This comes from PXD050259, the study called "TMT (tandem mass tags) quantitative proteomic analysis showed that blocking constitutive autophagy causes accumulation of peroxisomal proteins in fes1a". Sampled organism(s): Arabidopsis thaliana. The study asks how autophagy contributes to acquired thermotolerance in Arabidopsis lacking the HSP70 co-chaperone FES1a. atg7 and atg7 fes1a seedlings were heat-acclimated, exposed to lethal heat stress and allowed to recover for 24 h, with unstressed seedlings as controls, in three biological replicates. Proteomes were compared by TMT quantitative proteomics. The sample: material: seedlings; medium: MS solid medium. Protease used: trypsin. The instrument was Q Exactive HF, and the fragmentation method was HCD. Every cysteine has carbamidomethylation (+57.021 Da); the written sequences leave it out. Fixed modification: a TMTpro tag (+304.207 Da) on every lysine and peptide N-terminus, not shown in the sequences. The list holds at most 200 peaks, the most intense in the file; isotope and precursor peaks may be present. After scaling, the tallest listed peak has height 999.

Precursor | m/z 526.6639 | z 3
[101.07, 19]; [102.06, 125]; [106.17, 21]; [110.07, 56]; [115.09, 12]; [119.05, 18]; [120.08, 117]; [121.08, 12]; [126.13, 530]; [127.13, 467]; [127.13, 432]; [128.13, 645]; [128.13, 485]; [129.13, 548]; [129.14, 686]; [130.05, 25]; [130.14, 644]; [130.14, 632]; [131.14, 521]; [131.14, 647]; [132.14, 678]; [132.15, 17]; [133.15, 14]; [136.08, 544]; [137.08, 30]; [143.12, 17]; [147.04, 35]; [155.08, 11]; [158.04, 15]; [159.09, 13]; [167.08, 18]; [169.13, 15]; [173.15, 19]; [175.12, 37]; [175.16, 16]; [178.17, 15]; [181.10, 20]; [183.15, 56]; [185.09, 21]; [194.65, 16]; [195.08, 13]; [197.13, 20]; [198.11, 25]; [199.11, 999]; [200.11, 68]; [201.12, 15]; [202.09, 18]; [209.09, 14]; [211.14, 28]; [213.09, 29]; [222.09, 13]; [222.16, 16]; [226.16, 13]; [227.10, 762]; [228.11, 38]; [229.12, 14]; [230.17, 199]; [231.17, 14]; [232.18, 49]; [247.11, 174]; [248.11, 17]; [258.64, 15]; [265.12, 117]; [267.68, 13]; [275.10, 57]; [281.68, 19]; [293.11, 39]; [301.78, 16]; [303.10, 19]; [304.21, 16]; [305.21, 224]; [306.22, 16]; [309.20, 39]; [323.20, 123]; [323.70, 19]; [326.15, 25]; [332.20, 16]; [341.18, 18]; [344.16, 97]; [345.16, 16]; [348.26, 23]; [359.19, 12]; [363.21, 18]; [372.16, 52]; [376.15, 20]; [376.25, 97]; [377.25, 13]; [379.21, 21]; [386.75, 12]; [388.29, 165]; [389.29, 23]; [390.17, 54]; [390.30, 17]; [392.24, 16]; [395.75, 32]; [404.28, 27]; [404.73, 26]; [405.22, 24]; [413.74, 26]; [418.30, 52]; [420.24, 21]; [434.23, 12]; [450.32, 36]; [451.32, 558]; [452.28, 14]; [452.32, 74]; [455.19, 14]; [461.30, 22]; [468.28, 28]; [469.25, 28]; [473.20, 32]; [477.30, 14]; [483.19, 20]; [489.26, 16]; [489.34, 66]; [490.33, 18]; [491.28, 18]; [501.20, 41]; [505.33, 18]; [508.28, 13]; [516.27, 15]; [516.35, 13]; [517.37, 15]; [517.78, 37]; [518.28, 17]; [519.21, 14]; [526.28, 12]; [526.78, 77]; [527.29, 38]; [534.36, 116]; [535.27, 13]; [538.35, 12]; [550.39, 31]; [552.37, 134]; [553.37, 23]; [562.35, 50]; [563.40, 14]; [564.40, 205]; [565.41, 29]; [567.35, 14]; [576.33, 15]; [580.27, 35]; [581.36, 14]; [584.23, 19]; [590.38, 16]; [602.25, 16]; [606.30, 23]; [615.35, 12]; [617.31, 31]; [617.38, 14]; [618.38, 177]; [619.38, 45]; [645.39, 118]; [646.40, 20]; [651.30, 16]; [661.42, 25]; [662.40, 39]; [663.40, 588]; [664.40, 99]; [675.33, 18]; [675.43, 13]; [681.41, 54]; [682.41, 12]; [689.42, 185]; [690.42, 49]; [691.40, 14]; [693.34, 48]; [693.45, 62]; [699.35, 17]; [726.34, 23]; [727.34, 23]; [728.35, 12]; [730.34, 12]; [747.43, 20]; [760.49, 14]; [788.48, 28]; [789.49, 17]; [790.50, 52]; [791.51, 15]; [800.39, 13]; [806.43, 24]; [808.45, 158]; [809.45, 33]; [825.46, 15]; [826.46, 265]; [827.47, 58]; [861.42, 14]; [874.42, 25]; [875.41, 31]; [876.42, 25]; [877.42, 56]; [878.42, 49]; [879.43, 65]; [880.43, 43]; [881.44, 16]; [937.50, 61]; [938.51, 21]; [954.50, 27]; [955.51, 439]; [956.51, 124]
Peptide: AIEAVPELK
Conf.: near certain
Also possible: none found
Explained intensity: 51%
Backbone bonds with an ion: 8 of 8
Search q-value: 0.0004
Order taken from the database: none
Annotated peaks:
ion	m/z
Imm-E	102.06
reporter ion	126.13
reporter ion	127.13
reporter ion	127.13
reporter ion	128.13
reporter ion	128.13
reporter ion	129.13
reporter ion	129.14
reporter ion	130.14
reporter ion	130.14
reporter ion	131.14
reporter ion	131.14
reporter ion	132.14
reporter ion	132.15
reporter ion	133.15
y1++	226.16
tag ion	305.21
tag ion isotope	306.22
a1	348.26
b1	376.25
b1 isotope	377.25
y4-H2O++	386.75
y4++	395.75
y1	451.32
y1 isotope	452.32
b2	489.34
b2 isotope	490.33
y2	564.40
y2 isotope	565.41
a3	590.38
b3	618.38
b3 isotope	619.38
a4	661.42
y3-H2O	675.43
b4	689.42
b4 isotope	690.42
y3	693.45
a5	760.49
b5	788.48
prec++	789.49
y4	790.50
y4 isotope	791.51